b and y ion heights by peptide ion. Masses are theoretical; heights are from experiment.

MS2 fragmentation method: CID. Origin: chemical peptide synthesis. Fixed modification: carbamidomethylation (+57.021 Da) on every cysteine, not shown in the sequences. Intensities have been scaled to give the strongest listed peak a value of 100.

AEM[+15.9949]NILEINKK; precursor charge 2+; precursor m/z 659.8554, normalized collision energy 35
BEGIN PEAKS
(744.461,100) (y6+)
(559.816,83) (y9++)
(631.377,65) (y5+)
(502.335,36) (y4+)
(971.588,30) (y8+)
(575.249,29) (b5+)
(389.251,21) (y3+)
(624.337,17) (y10++)
(857.545,16) (y7+)
(817.376,16) (b7+)
(930.460,13) (b8+)
(1118.624,9) (y9+)
(688.333,9) (b6+)
(462.165,8) (b4+)
(348.122,6) (b3+)
(1172.598,5) (b10+)
(1044.503,5) (b9+)
(486.298,5) (y8++)
(275.208,5) (y2+)
(201.087,3) (b2+)
(429.276,2) (y7++)
(316.192,1) (y5++)
END PEAKS

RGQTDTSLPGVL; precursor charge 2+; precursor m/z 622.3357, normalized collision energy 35
BEGIN PEAKS
(556.788,100) (b11++)
(859.427,82) (b8+)
(385.245,48) (y4+)
(1013.501,6) (b10+)
(507.254,5) (b10++)
(558.263,3) (b5+)
(498.329,2) (y5+)
(746.343,2) (b7+)
(659.311,1) (b6+)
(231.170,1) (y2+)
(478.743,1) (b9++)
(585.361,1) (y6+)
(1112.569,1) (b11+)
(686.408,1) (y7+)
(443.236,1) (b4+)
(430.217,1) (b8++)
(288.192,1) (y3+)
(342.188,1) (b3+)
(902.483,1) (y9+)
(801.435,1) (y8+)
(956.480,1) (b9+)
(373.675,1) (b7++)
(1030.542,1) (y10+)
(214.130,1) (b2+)
END PEAKS

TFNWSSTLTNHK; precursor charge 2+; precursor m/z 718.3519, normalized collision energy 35
BEGIN PEAKS
(887.458,100) (y8+)
(594.294,90) (y10++)
(800.426,57) (y7+)
(1073.537,39) (y9+)
(1187.580,35) (y10+)
(499.262,23) (y4+)
(612.346,19) (y5+)
(363.166,17) (b3+)
(549.246,17) (b4+)
(636.278,17) (b5+)
(249.123,13) (b2+)
(1289.591,13) (b11+)
(645.299,9) (b11++)
(537.272,8) (y9++)
(398.215,7) (y3+)
(284.172,6) (y2+)
(937.441,5) (b8+)
(824.357,4) (b7+)
(1038.489,3) (b9+)
(1152.532,3) (b10+)
(444.233,2) (y8++)
(357.201,2) (y6++)
(723.310,1) (b6+)
END PEAKS

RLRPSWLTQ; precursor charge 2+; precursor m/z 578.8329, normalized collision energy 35
BEGIN PEAKS
(505.798,100) (b8++)
(455.275,54) (b7++)
(426.294,52) (b3+)
(731.372,50) (y6+)
(547.287,41) (y4+)
(248.124,29) (y2+)
(398.732,23) (b6++)
(1000.557,17) (y8+)
(887.473,11) (y7+)
(444.240,9) (y7++)
(305.693,8) (b5++)
(270.192,8) (b2+)
(1010.589,8) (b8+)
(909.542,7) (b7+)
(523.346,6) (b4+)
(500.782,6) (y8++)
(361.208,4) (y3+)
(610.378,4) (b5+)
(796.458,3) (b6+)
(262.177,3) (b4++)
(634.320,1) (y5+)
END PEAKS

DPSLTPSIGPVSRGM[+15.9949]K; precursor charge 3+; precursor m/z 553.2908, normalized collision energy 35
BEGIN PEAKS
(623.335,100) (y12++)
(572.811,59) (y11++)
(723.393,55) (y14++)
(679.877,31) (y13++)
(514.251,14) (b5+)
(213.087,8) (b2+)
(524.284,6) (y10++)
(300.119,6) (b3+)
(413.203,6) (b4+)
(424.226,5) (y8++)
(698.336,4) (b7+)
(480.768,2) (y9++)
(693.371,2) (y6+)
(847.445,2) (y8+)
(682.862,2) (b14++)
(507.271,2) (y4+)
(790.424,2) (y7+)
(594.303,2) (y5+)
(771.919,2) (y15++)
(654.351,2) (b13++)
(611.304,1) (b6+)
(960.530,1) (y9+)
(351.170,1) (y3+)
(297.655,1) (y5++)
(254.139,1) (y4++)
(811.420,1) (b8+)
(294.148,1) (y2+)
(868.441,1) (b9+)
(347.189,1) (y6++)
(176.088,1) (y3++)
(1047.562,1) (y10+)
(1064.562,1) (b11+)
(965.494,1) (b10+)
END PEAKS

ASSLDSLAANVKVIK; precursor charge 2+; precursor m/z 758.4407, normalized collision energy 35
BEGIN PEAKS
(842.546,100) (y8+)
(1256.684,62) (b13+)
(771.509,59) (y7+)
(1042.662,54) (y10+)
(679.406,39) (y13++)
(1157.616,38) (b12+)
(1157.689,38) (y11+)
(700.472,34) (y6+)
(955.630,32) (y9+)
(1369.769,31) (b14+)
(722.922,23) (y14++)
(1029.521,21) (b11+)
(635.890,20) (y12++)
(487.360,20) (y4+)
(674.336,19) (b7+)
(586.429,16) (y5+)
(579.312,15) (b12++)
(579.348,15) (y11++)
(745.373,15) (b8+)
(359.193,14) (b4+)
(359.265,14) (y3+)
(474.219,13) (b5+)
(685.388,12) (b14++)
(628.846,12) (b13++)
(521.835,8) (y10++)
(561.251,7) (b6+)
(930.453,6) (b10+)
(816.410,5) (b9+)
(1270.773,5) (y12+)
(260.197,5) (y2+)
(386.258,3) (y7++)
(478.319,2) (y9++)
(246.108,2) (b3+)
(1357.805,1) (y13+)
END PEAKS

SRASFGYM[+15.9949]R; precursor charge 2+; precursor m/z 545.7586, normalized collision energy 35
BEGIN PEAKS
(847.377,100) (y7+)
(916.398,54) (b8+)
(769.363,52) (b7+)
(244.140,44) (b2+)
(175.119,43) (y1+)
(776.340,26) (y6+)
(606.299,18) (b6+)
(689.308,18) (y5+)
(402.210,14) (b4+)
(502.243,12) (y8++)
(385.185,11) (b7++)
(322.154,9) (y2+)
(485.218,8) (y3+)
(315.178,7) (b3+)
(424.192,5) (y7++)
(458.703,5) (b8++)
(549.278,3) (b5+)
(345.157,2) (y5++)
(275.143,1) (b5++)
(1003.478,1) (y8+)
END PEAKS

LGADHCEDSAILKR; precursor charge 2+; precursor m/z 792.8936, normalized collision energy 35
BEGIN PEAKS
(614.809,100) (y10++)
(687.451,45) (y6+)
(1091.551,30) (y9+)
(898.336,30) (b8+)
(931.521,20) (y8+)
(672.322,13) (y11++)
(707.841,12) (y12++)
(802.478,12) (y7+)
(494.236,11) (b5+)
(1169.489,10) (b11+)
(654.266,9) (b6+)
(736.352,9) (y13++)
(1282.573,8) (b12+)
(416.298,8) (y3+)
(1410.668,7) (b13+)
(1228.610,7) (y10+)
(529.382,4) (y4+)
(466.264,4) (y8++)
(546.279,4) (y9++)
(1056.405,3) (b10+)
(600.419,3) (y5+)
(303.214,2) (y2+)
(357.177,2) (b4+)
(985.368,1) (b9+)
(585.248,1) (b11++)
(705.838,1) (b13++)
(242.150,1) (b3+)
(493.188,1) (b9++)
(528.706,1) (b10++)
(392.158,1) (b7++)
(1343.637,1) (y11+)
(1414.674,1) (y12+)
END PEAKS

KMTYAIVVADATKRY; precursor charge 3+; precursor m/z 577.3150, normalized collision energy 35
BEGIN PEAKS
(801.421,100) (y14++)
(735.901,70) (y13++)
(774.932,66) (b14++)
(824.426,15) (y7+)
(685.377,12) (y12++)
(753.389,11) (y6+)
(807.443,11) (b7+)
(708.375,9) (b6+)
(638.362,9) (y5+)
(567.325,9) (y4+)
(923.495,9) (y8+)
(524.254,9) (b4+)
(511.785,7) (y9++)
(182.081,6) (y1+)
(462.251,6) (y8++)
(319.685,6) (y5++)
(1022.563,5) (y9+)
(603.846,5) (y11++)
(412.717,5) (y7++)
(568.327,4) (y10++)
(466.277,4) (y3+)
(906.512,3) (b8+)
(338.182,3) (y2+)
(595.291,3) (b5+)
(489.278,2) (b9++)
(377.198,2) (y6++)
(404.225,2) (b7++)
(260.143,2) (b2+)
(632.834,2) (b12++)
(453.760,2) (b8++)
(1092.576,2) (b10+)
(546.792,1) (b10++)
(1135.647,1) (y10+)
(284.166,1) (y4++)
(361.190,1) (b3+)
(582.310,1) (b11++)
(298.149,1) (b5++)
(977.549,1) (b9+)
(1206.684,1) (y11+)
(1264.661,1) (b12+)
(1369.747,1) (y12+)
(181.099,1) (b3++)
(1163.613,1) (b11+)
END PEAKS

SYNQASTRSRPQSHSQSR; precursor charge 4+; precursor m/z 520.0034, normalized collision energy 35
BEGIN PEAKS
(609.637,100) (y16+++)
(571.623,7) (y15+++)
(663.991,5) (y17+++)
(528.937,4) (y14+++)
(498.231,4) (b9++)
(505.257,4) (y13+++)
(477.242,3) (y4+)
(251.103,3) (b2+)
(476.247,1) (y12+++)
(564.241,1) (b5+)
(614.300,1) (y5+)
(563.268,1) (b15+++)
(585.292,1) (y10++)
(634.965,1) (b17+++)
(390.210,1) (y3+)
(390.531,1) (y10+++)
(605.954,1) (b16+++)
(701.333,1) (y6+)
(800.882,1) (b14++)
(663.343,1) (y11++)
(732.353,1) (b13++)
(365.146,1) (b3+)
(442.564,1) (y11+++)
(459.560,1) (b12+++)
(541.776,1) (y9++)
(351.170,1) (y6++)
(454.715,1) (b8++)
(792.901,1) (y14++)
(713.867,1) (y12++)
(262.151,1) (y2+)
(239.124,1) (y4++)
(175.119,1) (y1+)
(195.608,1) (y3++)
(205.438,1) (y5+++)
(752.321,1) (b7+)
(926.444,1) (y8+)
(576.281,1) (b10++)
(415.199,1) (y7++)
(416.874,1) (b11+++)
(844.398,1) (b15++)
(1169.577,1) (y10+)
(384.523,1) (b10+++)
(908.422,1) (b8+)
(908.428,1) (b16++)
END PEAKS

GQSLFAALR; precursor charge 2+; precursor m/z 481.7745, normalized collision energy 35
BEGIN PEAKS
(777.462,100) (y7+)
(577.346,74) (y5+)
(690.430,34) (y6+)
(430.277,32) (y4+)
(186.087,30) (b2+)
(359.240,19) (y3+)
(288.203,16) (y2+)
(386.203,15) (b4+)
(533.272,12) (b5+)
(604.309,10) (b6+)
(273.119,10) (b3+)
(788.430,9) (b8+)
(675.346,9) (b7+)
(175.119,6) (y1+)
(289.176,3) (y5++)
(453.264,2) (y8++)
(389.235,1) (y7++)
(345.719,1) (y6++)
END PEAKS